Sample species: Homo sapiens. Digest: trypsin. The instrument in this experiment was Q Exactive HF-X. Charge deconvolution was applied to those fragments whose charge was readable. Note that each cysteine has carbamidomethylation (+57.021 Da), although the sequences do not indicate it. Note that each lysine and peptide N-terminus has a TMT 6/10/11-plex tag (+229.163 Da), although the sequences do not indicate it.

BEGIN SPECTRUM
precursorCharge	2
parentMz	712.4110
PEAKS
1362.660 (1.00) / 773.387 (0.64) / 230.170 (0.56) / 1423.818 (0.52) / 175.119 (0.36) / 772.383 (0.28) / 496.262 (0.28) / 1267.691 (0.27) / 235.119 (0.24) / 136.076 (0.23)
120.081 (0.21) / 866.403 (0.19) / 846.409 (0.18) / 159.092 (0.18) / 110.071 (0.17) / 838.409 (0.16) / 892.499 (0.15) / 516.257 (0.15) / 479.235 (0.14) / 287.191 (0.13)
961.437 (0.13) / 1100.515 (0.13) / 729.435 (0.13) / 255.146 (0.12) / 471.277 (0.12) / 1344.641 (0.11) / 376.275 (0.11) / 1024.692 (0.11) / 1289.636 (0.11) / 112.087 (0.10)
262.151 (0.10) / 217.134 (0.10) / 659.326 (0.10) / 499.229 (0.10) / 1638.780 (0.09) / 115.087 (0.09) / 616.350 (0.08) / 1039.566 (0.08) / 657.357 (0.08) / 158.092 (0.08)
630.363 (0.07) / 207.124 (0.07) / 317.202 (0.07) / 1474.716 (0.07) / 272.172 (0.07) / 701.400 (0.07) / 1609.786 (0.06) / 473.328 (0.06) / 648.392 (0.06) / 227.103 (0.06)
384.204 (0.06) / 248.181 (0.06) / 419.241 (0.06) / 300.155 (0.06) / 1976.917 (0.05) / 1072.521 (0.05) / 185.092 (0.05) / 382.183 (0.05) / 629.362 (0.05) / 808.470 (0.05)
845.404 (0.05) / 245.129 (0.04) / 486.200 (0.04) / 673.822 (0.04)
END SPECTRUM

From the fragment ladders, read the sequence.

The precursor ion at m/z 712.4110 carries charge 2+, so its neutral mass is 1422.807 Da.

Start at 19.018 (water plus a proton) and follow the y series from the C-terminus:
y1 175.119: +156.101 = R
y2 272.172: +97.053 = P
y? 808.470: +536.298 = a gap (residues unknown)
Difference between MH+ and the last y ion: 615.34 = a gap (residues unknown)

Take a proton (1.007) as the start and read the b series from the N-terminus:
b1 317.202: +316.195 = S with the terminal +229.16
b? 616.350: +299.148 = possibly L/I + W
b? 729.435: +113.085 = L/I
b? 892.499: +163.064 = Y
b? 1039.566: +147.067 = F
From the end of the b ladder to the whole peptide (MH+, less water): 366.24 = a gap (residues unknown)

Given the precursor mass, the b ion at 1039.566 and the y ion at 272.172 break bonds that are 113.08 apart: L/I

Result: S<gap 299.148>LYFLPR, incomplete where a mass is shown. Leu and Ile weigh the same, so both are written L.

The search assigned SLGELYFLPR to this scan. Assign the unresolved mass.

299.148 = LGE (calculated 299.148)
Peptide mass: 1422.807 Da (calculated).

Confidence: near certain
Assignments:
- 112.087: R-NH3 immonium
- 120.081: F immonium
- 136.076: Y immonium
- 158.092: y1-NH3
- 175.119: y1
- 230.170: whole tag
- 255.146: y2-NH3
- 272.172: y2
- 317.202: b1
- 616.350: b4
- 729.435: b5
- 808.470: y6
- 892.499: b6
- 1039.566: b7
- 1423.818: precursor